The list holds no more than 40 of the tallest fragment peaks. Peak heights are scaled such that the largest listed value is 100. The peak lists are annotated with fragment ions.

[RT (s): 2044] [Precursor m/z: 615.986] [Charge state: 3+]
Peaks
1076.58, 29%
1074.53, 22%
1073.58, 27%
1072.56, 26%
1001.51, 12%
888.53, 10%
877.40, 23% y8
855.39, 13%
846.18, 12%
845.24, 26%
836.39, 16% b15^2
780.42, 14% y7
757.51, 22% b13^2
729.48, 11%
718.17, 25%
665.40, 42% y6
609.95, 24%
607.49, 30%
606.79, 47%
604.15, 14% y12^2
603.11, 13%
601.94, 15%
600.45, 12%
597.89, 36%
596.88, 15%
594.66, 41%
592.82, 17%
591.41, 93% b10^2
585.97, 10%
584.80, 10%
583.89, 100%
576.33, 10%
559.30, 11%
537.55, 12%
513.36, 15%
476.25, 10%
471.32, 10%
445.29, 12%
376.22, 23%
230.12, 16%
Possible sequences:
- [TMT6plex]-VRGPVSGSPDSMNASR (90%)
Chemical formula: C72[13C]4H129N24[15N]O26S; Intensity explained: 24%; Backbone bonds with an ion: 6 of 15; From protein: Inhibitor of nuclear factor kappa-B kinase subunit beta (IKBKB, O14920); Position in protein: 665-680; Stretches of unproven order: V1-P4, V5-S8, S11-N13, A14-S15

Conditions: The sample derives from Homo sapiens. Recorded for this sample: fraction: 18. Digestion of the proteins employed trypsin. Acquired on Orbitrap Fusion Lumos with CID. Expect fragment mass errors of up to 0.5 m/z.